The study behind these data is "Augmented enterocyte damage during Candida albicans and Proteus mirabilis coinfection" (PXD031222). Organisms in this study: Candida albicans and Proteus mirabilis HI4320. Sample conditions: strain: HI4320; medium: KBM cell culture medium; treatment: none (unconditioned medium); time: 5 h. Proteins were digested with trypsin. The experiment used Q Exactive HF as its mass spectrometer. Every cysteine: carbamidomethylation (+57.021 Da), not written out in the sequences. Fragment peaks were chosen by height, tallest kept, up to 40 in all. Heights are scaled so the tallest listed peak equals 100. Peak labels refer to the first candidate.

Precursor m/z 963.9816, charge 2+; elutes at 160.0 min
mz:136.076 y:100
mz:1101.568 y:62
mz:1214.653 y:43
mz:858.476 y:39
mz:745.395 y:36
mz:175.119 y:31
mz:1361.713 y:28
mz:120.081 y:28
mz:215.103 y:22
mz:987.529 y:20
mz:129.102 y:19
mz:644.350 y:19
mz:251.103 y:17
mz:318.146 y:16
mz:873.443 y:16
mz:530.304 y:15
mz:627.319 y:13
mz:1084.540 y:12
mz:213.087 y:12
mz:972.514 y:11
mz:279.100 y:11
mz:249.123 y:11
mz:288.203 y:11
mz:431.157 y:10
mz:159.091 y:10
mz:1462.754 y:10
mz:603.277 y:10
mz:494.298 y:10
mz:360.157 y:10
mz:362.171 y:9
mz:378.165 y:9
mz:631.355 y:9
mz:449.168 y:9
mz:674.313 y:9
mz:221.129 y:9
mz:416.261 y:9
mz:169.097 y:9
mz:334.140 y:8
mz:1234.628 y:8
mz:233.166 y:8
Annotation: y1 at 175.12, y2 at 288.20, y3 at 416.26, y4 at 530.30, y5 at 644.35, y6 at 745.40, y7 at 858.48, y8 at 987.53, y9 at 1101.57, y10 at 1214.65, y11 at 1361.71, y12 at 1462.75, b2 at 215.10, b3 at 378.17, y5-NH3 at 627.32, y9-NH3 at 1084.54, b3-H2O at 360.16, internal-TF-CO at 221.13, internal-TF at 249.12, internal-YS at 251.10, internal-DY at 279.10, imm F at 120.08, imm Y at 136.08
Match: VDYSTFINELTNNQLR (prob. 99%)
Modifications: none
Chemical formula: C84H131N23O29
Error: +0.2 ppm
Explained intensity: 75%
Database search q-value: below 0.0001
Protein: ATP-dependent zinc metalloprotease FtsH (ftsH, B4F2B3)
Protein's organism: Proteus mirabilis